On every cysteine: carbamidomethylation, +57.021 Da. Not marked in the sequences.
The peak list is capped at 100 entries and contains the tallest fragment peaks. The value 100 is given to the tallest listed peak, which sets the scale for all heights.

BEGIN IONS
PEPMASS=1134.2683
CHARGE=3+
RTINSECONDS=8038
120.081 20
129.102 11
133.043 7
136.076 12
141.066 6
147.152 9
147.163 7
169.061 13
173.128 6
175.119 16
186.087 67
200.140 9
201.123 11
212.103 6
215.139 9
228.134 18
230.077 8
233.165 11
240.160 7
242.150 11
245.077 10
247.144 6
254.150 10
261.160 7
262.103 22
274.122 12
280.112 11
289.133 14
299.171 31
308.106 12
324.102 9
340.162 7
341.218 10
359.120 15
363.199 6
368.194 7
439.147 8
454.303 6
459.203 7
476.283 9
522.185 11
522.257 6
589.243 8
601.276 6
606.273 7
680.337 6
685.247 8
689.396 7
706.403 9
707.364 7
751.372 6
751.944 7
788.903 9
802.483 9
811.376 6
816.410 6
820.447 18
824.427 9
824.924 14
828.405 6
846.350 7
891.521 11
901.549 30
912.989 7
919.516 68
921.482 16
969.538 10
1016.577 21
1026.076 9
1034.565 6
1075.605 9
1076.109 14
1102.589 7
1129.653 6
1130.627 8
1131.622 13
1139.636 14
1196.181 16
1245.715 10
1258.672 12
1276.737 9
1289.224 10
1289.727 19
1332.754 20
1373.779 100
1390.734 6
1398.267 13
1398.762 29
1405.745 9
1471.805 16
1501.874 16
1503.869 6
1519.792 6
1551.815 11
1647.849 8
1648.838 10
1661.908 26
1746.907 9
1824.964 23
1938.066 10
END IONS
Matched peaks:
120.081  Imm-F
133.043  Imm-C(cam)
136.076  Imm-Y
169.061  b2-NH3+
173.128  int. LS-CO
175.119  y1+
186.087  b2+
200.140  int. NI-CO
201.123  int. LS
228.134  int. NI
233.165  int. FI-CO
242.150  int. LQ
261.160  int. FI
274.122  int. IC
280.112  int. CF-CO
289.133  int. CK
299.171  b3+
308.106  int. CF
324.102  int. YC
341.218  int. VLQ
363.199  y3+
439.147  int. CFM
454.303  int. LQVL
459.203  b4+
476.283  y4+
589.243  b5-NH3+
606.273  b5+
689.396  y6+
802.483  y7+
901.549  y8+
912.989  y15++
969.538  y16++
1016.577  y9+
1026.076  y17++
1075.605  y18++
1076.109  y18++ 13C
1129.653  y10+
1130.627  y19-H2O++
1139.636  y19++
1196.181  y20++
1245.715  y21++
1276.737  y11+
1289.224  y22++
1289.727  y22++ 13C
1332.754  y23++
1373.779  y12+
1398.267  y24++
1398.762  y24++ 13C
1471.805  y25++
1501.874  y13+
1519.792  b26++
1551.815  y26++
1661.908  y14+
1824.964  y15+
1938.066  y16+
Rank 1: ANICFMSSVLQVLLYCKPFIDVINVLSTR
Confidence: 99%
Next best: none
Modifications: only the fixed ones | Formula: C154H250N38O42S3 | Calculated mass: 3399.7757 Da | Source protein: Ubiquitin carboxyl-terminal hydrolase 3 (UBP3, Q01477) | Taxon: Saccharomyces cerevisiae | Residues whose order the peaks leave open: A1-N2, N24-V25, S27-T28

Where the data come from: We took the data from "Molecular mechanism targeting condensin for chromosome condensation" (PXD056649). Species of origin: Saccharomyces cerevisiae. The sample: material: recombinant full-length Sgo1 with condensin holo-complex; treatment: BS3 crosslinking; extract: gel band, GluC then trypsin digest. Enzymatic digestion was performed using trypsin. Data acquired on Orbitrap Fusion Lumos.